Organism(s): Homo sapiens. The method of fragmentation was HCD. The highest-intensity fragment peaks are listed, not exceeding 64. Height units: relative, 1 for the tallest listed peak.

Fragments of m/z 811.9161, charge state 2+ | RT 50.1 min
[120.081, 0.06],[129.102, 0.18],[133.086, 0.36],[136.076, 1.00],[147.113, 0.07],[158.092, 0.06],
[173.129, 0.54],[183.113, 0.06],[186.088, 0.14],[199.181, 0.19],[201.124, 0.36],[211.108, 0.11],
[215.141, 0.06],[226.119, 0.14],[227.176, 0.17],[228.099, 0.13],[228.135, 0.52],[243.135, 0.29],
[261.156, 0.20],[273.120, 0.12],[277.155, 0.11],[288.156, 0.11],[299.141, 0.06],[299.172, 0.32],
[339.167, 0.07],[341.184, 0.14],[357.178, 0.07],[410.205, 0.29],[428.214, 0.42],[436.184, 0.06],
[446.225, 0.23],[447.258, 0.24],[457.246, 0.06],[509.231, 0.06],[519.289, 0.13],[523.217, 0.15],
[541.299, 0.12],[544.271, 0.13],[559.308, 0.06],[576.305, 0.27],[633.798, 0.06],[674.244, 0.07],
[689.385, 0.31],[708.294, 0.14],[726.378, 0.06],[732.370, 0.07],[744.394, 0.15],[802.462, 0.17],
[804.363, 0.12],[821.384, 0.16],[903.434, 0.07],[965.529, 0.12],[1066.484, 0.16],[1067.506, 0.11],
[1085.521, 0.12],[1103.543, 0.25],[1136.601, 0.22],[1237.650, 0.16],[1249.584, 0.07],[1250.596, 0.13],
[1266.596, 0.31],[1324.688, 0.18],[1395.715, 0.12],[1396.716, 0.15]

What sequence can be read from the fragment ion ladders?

Charge 2+ and m/z 811.9161 put the neutral mass of the precursor at 1621.818 Da.

y series | from C-terminus | start H2O + H+ (19.018):
y1 147.113: +128.095 = K
y2 261.156: +114.043 = N
y4 447.258: +186.102 = a gap, perhaps S + V
y5 576.305: +129.047 = E
y6 689.385: +113.080 = L/I
y7 802.462: +113.077 = L/I
y8 965.529: +163.067 = Y
y10 1136.601: +171.072 = a gap, perhaps G + N
y11 1237.650: +101.049 = T
y12 1324.688: +87.038 = S
y13 1395.715: +71.027 = A
The gap from the last y ion to the whole peptide (MH+) is 227.11, which corresponds to a gap, perhaps L/I + N, or Q + V

The b ladder begins at 1.007 (a proton) and is read from the N-terminus:
b2 228.135: +227.128 = a gap, perhaps A + R, or L/I + N, or Q + V
b3 299.172: +71.037 = A
b? 544.271: +245.099 = a gap, perhaps M + N
b? 821.384: +277.113 = a gap, perhaps N + Y

b 544.271 plus y 1136.601 differs from the neutral mass plus two protons by 57.04 = G
b 544.271 plus y 965.529 differs from the neutral mass plus two protons by 114.03 = N

These steps get as far as [gap 227.128]ASTGNYLLE[gap 186.102]NK, leaving the gaps open. L is written for L/I.

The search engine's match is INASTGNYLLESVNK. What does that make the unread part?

Gap 227.128 -> IN (227.127)
Gap 186.102 -> SV (186.100)
The peptide's calculated mass is 1621.831 Da.

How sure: strong, 90%
Matched peaks:
129.10 y_1-H2O
136.08 imm. Y
147.11 y_1
211.11 b_2-NH3
228.14 b_2
261.16 y_2
273.12 int(NAS)
299.17 b_3
436.18 int(TGNY)
447.26 y_4
544.27 b_6
576.31 y_5
689.39 y_6
802.46 y_7
804.36 b_8-NH3
821.38 b_8
965.53 y_8
1136.60 y_10
1237.65 y_11
1324.69 y_12
1395.72 y_13
1396.72 y_13 M+1